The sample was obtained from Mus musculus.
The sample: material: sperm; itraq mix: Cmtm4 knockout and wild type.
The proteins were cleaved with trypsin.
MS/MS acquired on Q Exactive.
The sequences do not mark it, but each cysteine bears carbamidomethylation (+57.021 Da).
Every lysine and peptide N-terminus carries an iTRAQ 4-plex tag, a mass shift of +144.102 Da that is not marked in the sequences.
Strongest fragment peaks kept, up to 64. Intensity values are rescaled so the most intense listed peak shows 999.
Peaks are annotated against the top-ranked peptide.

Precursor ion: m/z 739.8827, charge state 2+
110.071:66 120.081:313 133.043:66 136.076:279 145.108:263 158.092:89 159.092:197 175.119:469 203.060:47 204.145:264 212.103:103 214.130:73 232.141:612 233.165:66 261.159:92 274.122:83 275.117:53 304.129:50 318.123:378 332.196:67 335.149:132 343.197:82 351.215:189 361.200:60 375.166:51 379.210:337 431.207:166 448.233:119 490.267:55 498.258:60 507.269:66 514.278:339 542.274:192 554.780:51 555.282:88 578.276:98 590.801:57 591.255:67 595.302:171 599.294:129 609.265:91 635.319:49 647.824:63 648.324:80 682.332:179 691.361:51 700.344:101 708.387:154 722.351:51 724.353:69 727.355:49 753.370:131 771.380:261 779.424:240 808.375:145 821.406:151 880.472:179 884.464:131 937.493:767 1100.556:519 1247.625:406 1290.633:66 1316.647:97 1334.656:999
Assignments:
m/z 175.119: y(1) +R
m/z 335.149: y(2) +C
m/z 448.233: y(3) +L
m/z 595.302: y(4) +F
m/z 708.387: y(5) +L
m/z 779.424: y(6) +A
m/z 880.472: y(7) +T
m/z 937.493: y(8) +G
m/z 1100.556: y(9) +Y
m/z 1247.625: y(10) +F
m/z 232.141: b(1) +S
m/z 379.210: b(2) +F
m/z 542.274: b(3) +Y
m/z 599.294: b(4) +G
m/z 700.344: b(5) +T
m/z 771.380: b(6) +A
m/z 884.464: b(7) +L
m/z 158.092: y(1)-NH3
m/z 318.123: y(2)-NH3
m/z 431.207: y(3)-NH3
m/z 578.276: y(4)-NH3
m/z 691.361: y(5)-NH3
m/z 361.200: b(2)-H2O
m/z 682.332: b(5)-H2O
m/z 753.370: b(6)-H2O
m/z 204.145: a(1)
m/z 351.215: a(2)
m/z 514.278: a(3)
m/z 233.165: int LF-CO
m/z 261.159: int LF
m/z 274.122: int LC
m/z 332.196: int ALF
m/z 343.197: int GTAL
m/z 120.081: Imm-F
m/z 133.043: Imm-C(cam)
m/z 136.076: Imm-Y
m/z 145.108: cleaved tag
Peptide call: SFYGTALFLCR
Conf.: near certain
Chemical formula: C66[13C]3H103N16[15N]O17S | Calculated monoisotopic mass: 1477.7510 Da | Precursor mass error: -0.1 ppm | Matched intensity: 73% | Source protein: Fatty acid synthase (Fasn, P19096) | Location: 1388-1398 | Order not fixed by the main ion series: none